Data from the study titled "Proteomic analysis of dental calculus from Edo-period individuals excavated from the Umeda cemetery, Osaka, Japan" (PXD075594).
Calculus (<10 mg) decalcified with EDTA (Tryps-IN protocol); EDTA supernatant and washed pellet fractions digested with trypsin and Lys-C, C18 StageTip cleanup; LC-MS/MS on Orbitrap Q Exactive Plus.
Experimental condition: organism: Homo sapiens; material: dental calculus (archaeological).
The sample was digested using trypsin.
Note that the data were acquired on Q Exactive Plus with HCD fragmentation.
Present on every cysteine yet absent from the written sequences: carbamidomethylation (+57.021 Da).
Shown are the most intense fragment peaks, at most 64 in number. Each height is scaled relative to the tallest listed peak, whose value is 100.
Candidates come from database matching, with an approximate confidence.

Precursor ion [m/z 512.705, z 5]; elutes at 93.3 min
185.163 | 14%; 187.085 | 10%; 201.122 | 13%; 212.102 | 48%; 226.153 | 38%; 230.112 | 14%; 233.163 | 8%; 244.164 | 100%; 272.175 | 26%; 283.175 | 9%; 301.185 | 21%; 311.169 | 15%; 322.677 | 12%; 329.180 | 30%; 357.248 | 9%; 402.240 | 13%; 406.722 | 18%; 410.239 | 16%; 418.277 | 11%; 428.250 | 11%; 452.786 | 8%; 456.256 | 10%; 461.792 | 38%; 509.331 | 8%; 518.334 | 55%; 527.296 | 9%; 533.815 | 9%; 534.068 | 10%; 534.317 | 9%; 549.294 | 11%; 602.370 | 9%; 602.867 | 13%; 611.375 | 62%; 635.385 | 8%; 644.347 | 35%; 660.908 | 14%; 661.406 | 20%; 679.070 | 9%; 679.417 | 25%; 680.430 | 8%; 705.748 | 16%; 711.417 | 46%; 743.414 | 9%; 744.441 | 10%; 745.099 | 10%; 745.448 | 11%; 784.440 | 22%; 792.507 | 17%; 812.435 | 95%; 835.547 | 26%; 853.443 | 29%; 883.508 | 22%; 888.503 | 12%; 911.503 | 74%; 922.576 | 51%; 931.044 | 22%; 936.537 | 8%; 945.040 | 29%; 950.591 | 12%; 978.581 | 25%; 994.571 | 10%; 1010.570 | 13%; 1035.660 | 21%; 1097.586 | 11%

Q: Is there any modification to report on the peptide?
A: The answer is no.

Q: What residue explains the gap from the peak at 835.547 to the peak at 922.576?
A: They sit 87.029 apart, and that matches serine (S) (residue mass 87.032).

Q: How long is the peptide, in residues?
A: 24 residues.

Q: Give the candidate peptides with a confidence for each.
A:
1. GTAVVPGVRYAPAVWISPRPKLPK: 0.99

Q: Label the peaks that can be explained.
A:
| m/z | ion |
|---|---|
| 244.164 | y2+ |
| 911.503 | b18++ |
| 611.375 | y10++ |
| 518.334 | y9++ |
| 922.576 | y8+ |
| 212.102 | b3-H2O+ |
| 711.417 | y19+++ |
| 226.153 | y2-H2O+ |
| 461.792 | y8++ |
| 644.347 | internal-PGVRYA |
| 329.180 | b4+ |
| 835.547 | y7+ |
| 931.044 | y16-H2O++ |
| 301.185 | a4+ |
| 1035.660 | y9+ |
| 661.406 | y11++ 13C |
| 410.239 | b5-H2O+ |
| 311.169 | b4-H2O+ |
| 230.112 | b3+ |
| 660.908 | y11++ |
| 602.867 | y10-H2O++ 13C |
| 201.122 | internal-IS |
| 428.250 | b5+ |
| 418.277 | y7++ |
| 744.441 | y20+++ |
| 679.070 | y18+++ |
| 527.296 | b11-H2O++ |
| 602.370 | y10-H2O++ |
| 357.248 | y3+ |
| 509.331 | y9-H2O++ |
| 452.786 | y8-H2O++ |

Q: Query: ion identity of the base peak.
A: m/z 244.164 is identified as y2+, representing the last 2 residues (PK), charge 1+.

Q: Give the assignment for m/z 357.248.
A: At m/z 357.248: y3+, corresponding to the last 3 residues (LPK), charge 1+.

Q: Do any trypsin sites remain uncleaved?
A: It contains 2, located after R9 and K21.

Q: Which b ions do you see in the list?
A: b3, b4, b5 and b18.